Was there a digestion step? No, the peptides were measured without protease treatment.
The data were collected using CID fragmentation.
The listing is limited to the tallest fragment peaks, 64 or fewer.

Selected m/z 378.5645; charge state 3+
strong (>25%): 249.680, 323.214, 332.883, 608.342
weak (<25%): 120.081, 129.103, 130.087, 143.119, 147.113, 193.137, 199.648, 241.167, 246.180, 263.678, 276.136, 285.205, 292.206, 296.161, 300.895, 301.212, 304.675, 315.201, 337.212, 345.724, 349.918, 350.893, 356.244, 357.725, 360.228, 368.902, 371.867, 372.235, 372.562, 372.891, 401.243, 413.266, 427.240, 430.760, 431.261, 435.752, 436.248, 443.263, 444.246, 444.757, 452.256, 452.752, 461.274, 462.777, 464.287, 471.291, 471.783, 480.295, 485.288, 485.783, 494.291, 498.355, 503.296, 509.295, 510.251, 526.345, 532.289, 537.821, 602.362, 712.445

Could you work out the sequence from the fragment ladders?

The precursor's neutral mass is 1132.672 Da, given m/z 378.5645 and charge 3+.

y series, read from the C-terminus, starting from water plus a proton (19.018):
y1 147.113: +128.095 = K
y2 246.180: +99.067 = V
y4 461.274: +215.094 = maybe N + T, or Q + S; order not shown
y5 608.342: +147.068 = F
Subtract the last y ion from the whole peptide (MH+): 525.34 = unidentified residues

The b series goes from the N-terminus, and its starting value is a proton (1.007):
b2 285.205: +284.198 = maybe K + R; order not shown
b3 356.244: +71.039 = A
b4 413.266: +57.022 = G
b5 526.345: +113.079 = L/I

From these steps alone: (284.198 Da)AGLF(215.094 Da)VK. Each L may be isoleucine.

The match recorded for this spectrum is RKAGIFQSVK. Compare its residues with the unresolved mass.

Gap 284.198 -> RK (284.196)
Gap 215.094 -> QS (215.091)
Peptide mass: 1132.672 Da (calculated).

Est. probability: 0.99
Peak assignments: immonium F (120.08); y1-H2O (129.10); y1-NH3 (130.09); y1 (147.11); y2 (246.18); b5++ (263.68); internal FQ (276.14); b2 (285.21); y5-NH3++ (296.16); y5++ (304.68); y3-H2O (315.20); b6++ (337.21); b3 (356.24); prec-H2O+++ (372.56); prec-NH3+++ (372.89); b7++ (401.24); b4 (413.27); b8-H2O++ (435.75); b8-NH3++ (436.25); y4-H2O (443.26); y4-NH3 (444.25); b8++ (444.76); y4 (461.27); y9-H2O++ (480.30); b9-H2O++ (485.29); b9-NH3++ (485.78); b9++ (494.29); a5 (498.36); b5 (526.35); y5 (608.34)